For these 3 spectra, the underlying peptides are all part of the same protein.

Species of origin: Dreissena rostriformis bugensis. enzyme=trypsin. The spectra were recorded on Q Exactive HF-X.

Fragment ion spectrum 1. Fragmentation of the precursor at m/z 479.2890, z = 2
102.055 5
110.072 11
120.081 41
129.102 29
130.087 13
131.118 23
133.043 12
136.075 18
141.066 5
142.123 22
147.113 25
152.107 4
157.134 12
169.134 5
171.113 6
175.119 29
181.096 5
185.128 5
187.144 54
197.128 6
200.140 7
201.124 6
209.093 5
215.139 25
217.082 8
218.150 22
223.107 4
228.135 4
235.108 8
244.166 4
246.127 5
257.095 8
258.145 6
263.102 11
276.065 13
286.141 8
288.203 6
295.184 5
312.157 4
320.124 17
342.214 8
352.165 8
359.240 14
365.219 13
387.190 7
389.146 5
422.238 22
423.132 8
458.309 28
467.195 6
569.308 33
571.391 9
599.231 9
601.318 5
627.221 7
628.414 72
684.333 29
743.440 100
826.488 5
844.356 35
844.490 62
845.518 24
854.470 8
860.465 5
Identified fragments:
int(AL-CO): 157.134
int(GL): 171.113
y1: 175.119
int(AL): 185.128
a2: 187.144
b2-H2O: 197.128
b2: 215.139
int(TD): 217.082
int(DGL): 286.141
y2: 288.203
b3-H2O: 312.157
y3-NH3: 342.214
y3: 359.240
b4: 387.190
y4: 458.309
y5: 571.391
y6: 628.414
y7: 743.440
y8: 844.490
Shortlist:
#1 ITDGLVALR [confident]

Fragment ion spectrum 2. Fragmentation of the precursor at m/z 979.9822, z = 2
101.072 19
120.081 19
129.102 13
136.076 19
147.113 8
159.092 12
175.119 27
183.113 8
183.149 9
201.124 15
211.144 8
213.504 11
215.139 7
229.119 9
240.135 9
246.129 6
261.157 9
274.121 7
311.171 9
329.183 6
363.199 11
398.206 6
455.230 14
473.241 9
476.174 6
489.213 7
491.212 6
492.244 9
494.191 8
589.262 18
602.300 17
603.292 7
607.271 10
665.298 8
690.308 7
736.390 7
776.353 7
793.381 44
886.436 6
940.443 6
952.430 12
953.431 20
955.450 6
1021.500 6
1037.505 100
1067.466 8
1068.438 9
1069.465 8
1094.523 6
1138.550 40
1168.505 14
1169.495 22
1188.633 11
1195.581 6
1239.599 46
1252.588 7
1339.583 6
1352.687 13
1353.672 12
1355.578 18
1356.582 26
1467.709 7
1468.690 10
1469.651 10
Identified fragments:
F immonium: 120.081
y1: 175.119
b2-H2O: 183.113
b2: 201.124
int(LT): 215.139
int(DL): 229.119
b3-H2O: 240.135
y3: 363.199
b5: 492.244
b6-H2O: 589.262
b6: 607.271
y7-NH3: 776.353
y7: 793.381
y8: 940.443
y9: 1037.505
y10: 1138.550
y11: 1239.599
y12: 1352.687
b14: 1467.709
Shortlist:
#1 LSGSFDLTTPFPGFESTR [confident]

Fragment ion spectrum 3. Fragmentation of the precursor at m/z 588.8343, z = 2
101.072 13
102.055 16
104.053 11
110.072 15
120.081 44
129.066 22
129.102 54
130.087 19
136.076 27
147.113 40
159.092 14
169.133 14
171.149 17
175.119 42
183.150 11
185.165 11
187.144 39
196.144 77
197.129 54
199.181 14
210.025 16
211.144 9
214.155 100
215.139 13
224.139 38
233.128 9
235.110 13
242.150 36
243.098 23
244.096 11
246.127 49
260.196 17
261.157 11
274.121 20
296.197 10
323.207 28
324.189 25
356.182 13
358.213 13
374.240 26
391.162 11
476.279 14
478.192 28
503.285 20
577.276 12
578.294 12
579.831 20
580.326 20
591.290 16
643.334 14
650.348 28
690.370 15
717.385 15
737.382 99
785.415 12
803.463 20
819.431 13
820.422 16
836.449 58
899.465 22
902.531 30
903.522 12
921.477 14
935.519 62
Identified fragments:
a1: 101.072
E immonium: 102.055
F immonium: 120.081
y1-H2O: 129.102
y1-NH3: 130.087
y1: 147.113
a2: 214.155
b2-H2O: 224.139
b2: 242.150
y2: 260.196
b3-H2O: 323.207
b3-NH3: 324.189
y3: 374.240
int(FEN): 391.162
int(SFEN): 478.192
y4: 503.285
p-H2O^2: 579.831
p-NH3^2: 580.326
y5: 650.348
y6: 737.382
b7-H2O: 785.415
y7-NH3: 819.431
y7: 836.449
b8-H2O: 899.465
y8: 935.519
Shortlist:
#1 QIVVSFENIK [confident]

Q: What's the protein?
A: VWFD domain-containing protein (DPMN_085264, A0A9D3YFR2, Dreissena polymorpha).